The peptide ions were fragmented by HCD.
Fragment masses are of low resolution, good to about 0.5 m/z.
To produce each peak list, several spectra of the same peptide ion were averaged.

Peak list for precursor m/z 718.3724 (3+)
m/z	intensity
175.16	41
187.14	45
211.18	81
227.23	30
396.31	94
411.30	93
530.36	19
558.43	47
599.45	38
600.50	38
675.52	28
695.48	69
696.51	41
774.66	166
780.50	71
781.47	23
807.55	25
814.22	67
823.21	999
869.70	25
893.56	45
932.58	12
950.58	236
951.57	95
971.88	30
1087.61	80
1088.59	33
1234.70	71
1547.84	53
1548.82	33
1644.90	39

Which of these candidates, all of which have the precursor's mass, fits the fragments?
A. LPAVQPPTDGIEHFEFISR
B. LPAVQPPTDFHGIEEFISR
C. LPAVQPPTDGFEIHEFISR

Candidate B, LPAVQPPTDFHGIEEFISR. Ion matches (b and y): 9 for A, 13 for B and 9 for C.

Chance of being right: 99%
Peaks accounted for: y14 2+ (823.21); y8 (950.58); y13 2+ (774.66); y8 iso1 (951.57); b2 (211.18); y9 (1087.61); y6 (780.50); y10 (1234.70); y13 (1547.84); y7 (893.56); y1 (175.16); y14 (1644.90); y9 iso1 (1088.59); y13 iso1 (1548.82); y17 2+ (971.88); b15-H2O 2+ (807.55); y6 iso1 (781.47); y8-H2O (932.58)